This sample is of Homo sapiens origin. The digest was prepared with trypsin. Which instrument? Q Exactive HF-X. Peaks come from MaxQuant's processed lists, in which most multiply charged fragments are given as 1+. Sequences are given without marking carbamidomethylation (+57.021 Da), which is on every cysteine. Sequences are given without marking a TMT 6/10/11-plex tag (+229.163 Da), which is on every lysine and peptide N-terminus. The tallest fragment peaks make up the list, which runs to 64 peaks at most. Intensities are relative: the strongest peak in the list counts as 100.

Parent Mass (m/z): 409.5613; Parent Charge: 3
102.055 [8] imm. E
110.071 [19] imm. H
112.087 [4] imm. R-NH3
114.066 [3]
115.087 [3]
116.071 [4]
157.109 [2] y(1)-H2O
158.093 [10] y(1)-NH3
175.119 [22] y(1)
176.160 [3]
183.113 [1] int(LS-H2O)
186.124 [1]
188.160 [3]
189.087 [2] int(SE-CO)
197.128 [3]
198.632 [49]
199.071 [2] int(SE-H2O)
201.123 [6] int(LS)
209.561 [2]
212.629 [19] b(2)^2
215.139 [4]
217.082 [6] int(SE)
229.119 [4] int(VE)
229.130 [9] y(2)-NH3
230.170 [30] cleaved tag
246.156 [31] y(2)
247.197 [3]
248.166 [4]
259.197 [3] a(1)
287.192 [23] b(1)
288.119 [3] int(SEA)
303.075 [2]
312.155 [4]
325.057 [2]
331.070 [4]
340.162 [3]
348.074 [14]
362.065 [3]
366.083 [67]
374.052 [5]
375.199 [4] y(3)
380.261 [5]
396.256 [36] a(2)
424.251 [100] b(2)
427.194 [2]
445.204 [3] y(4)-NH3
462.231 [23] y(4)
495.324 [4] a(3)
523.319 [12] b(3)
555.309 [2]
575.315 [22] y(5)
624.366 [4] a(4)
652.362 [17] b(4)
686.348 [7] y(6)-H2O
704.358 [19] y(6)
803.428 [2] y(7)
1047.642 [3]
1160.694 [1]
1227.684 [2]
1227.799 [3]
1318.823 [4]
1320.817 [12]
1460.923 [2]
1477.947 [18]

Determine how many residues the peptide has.
The peptide is 9 residues long.

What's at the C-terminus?
It is arginine (R).

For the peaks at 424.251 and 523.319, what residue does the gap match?
With a residue mass of 99.068, valine (V) matches the gap of 99.068.

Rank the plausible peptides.
GHVELSEAR
Chance of being right: 99%

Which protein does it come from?
Zinc finger CCCH-type antiviral protein 1-like (ZC3HAV1L, Q96H79), residues 28 to 36.